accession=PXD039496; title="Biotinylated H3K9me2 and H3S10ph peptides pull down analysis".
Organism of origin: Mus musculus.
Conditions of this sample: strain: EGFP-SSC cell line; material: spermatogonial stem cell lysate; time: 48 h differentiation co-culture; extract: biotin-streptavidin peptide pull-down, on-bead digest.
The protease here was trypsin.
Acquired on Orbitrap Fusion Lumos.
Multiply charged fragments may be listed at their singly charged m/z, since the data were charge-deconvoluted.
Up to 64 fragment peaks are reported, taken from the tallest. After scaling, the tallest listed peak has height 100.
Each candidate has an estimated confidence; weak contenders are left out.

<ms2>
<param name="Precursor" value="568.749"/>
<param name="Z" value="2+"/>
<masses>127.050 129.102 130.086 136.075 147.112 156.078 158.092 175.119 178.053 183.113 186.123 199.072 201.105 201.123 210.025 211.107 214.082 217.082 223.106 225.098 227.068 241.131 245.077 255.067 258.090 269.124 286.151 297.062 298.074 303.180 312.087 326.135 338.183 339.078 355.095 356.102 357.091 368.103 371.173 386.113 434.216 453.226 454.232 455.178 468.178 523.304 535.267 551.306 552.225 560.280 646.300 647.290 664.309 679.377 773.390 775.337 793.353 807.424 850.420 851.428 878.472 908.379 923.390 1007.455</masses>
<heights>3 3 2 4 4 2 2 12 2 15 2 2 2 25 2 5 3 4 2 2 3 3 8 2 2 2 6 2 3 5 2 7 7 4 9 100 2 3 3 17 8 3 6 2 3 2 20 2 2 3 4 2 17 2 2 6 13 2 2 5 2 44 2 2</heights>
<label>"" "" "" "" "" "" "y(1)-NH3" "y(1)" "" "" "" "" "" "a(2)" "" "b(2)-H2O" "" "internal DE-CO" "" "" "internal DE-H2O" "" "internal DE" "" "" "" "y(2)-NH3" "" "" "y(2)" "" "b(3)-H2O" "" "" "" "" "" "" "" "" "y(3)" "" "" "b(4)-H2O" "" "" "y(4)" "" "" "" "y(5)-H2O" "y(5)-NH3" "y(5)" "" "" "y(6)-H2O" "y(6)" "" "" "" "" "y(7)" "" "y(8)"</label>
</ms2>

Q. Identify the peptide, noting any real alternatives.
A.
  EVDEETMQR [99%]